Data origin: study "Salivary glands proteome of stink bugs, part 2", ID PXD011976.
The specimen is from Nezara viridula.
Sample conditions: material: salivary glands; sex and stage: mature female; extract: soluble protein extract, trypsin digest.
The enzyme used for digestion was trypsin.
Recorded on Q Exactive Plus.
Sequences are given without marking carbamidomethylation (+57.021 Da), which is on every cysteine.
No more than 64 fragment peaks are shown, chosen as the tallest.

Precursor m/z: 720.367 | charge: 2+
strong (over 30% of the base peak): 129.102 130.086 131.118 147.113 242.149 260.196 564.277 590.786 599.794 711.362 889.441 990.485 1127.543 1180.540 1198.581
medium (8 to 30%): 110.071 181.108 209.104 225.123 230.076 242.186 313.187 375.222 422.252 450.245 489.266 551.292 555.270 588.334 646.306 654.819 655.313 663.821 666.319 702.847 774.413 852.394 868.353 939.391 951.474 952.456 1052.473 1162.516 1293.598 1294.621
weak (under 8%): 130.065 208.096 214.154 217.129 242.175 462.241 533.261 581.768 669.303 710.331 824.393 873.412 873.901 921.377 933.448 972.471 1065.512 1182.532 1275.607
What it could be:
1. LQAHTDWVNDIK - 0.99
Elemental formula: C64H98N18O20
Bonds covered: 11 of 11
Annotated peaks: 147.113 (y1 +K) | 260.196 (y2 +I) | 375.222 (y3 +D) | 489.266 (y4 +N) | 588.334 (y5 +V) | 774.413 (y6 +W) | 889.441 (y7 +D) | 990.485 (y8 +T) | 1127.543 (y9 +H) | 564.277 (y9 2+) | 1198.581 (y10 +A) | 599.794 (y10 2+) | 663.821 (y11 2+ +Q) | 242.149 (b2 +LQ) | 313.187 (b3 +A) | 450.245 (b4 +H) | 551.292 (b5 +T) | 666.319 (b6 +D) | 852.394 (b7 +W) | 951.474 (b8 +V) | 1065.512 (b9 +N) | 533.261 (b9 2+) | 1180.540 (b10 +D) | 129.102 (y1-H2O) | 130.086 (y1-NH3) | 242.186 (y2-H2O) | 972.471 (y8-H2O) | 555.270 (y9-H2O 2+) | 590.786 (y10-H2O 2+) | 654.819 (y11-H2O 2+) | 655.313 (y11-NH3 2+) | 225.123 (b2-NH3) | 933.448 (b8-H2O) | 1162.516 (b10-H2O) | 581.768 (b10-H2O 2+) | 1275.607 (b11-H2O) | 214.154 (a2) | 422.252 (a4) | 711.362 (precursor-H2O 2+) | 181.108 (int(AH-CO)) | 209.104 (int(AH)) | 230.076 (int(ND)) | 110.071 (immonium H)